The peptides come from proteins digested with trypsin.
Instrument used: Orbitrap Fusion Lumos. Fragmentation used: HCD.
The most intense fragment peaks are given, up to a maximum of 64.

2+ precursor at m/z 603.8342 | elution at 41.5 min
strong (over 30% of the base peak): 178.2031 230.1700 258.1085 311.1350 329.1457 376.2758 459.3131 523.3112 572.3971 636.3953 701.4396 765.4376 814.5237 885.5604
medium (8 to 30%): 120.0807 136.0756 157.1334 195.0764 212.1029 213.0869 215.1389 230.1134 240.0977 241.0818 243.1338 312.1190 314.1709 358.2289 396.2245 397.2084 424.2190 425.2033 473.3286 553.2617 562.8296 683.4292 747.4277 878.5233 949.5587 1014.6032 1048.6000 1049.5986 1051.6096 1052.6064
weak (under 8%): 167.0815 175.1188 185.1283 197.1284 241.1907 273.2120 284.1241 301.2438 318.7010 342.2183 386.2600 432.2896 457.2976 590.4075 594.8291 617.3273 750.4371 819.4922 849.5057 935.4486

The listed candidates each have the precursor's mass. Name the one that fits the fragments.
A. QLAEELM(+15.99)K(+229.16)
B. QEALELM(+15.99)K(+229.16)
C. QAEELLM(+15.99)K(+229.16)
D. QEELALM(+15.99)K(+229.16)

Best fit: B
Matching the b and y ions to the spectrum gives 4 for A, 8 for B, 5 for C and 5 for D.

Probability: 99%
Labelled peaks: a2 = 230.1134, tag ion = 230.1700, b2-H2O = 240.0977, b2-NH3 = 241.0818, b2 = 258.1085, b3-H2O = 311.1350, b3-NH3 = 312.1190, internal-EAL = 314.1709, b3 = 329.1457, y1 = 376.2758, b4-H2O = 424.2190, b4-NH3 = 425.2033, y2-CH4SO = 459.3131, y2 = 523.3112, b5-H2O = 553.2617, y3-CH4SO = 572.3971, parent-H2O²⁺ = 594.8291, y3 = 636.3953, y4-CH4SO = 701.4396, y4-H2O = 747.4277, y4 = 765.4376, y5-CH4SO = 814.5237, y5 = 878.5233, y6-CH4SO = 885.5604, y6 = 949.5587, y7-CH4SO = 1014.6032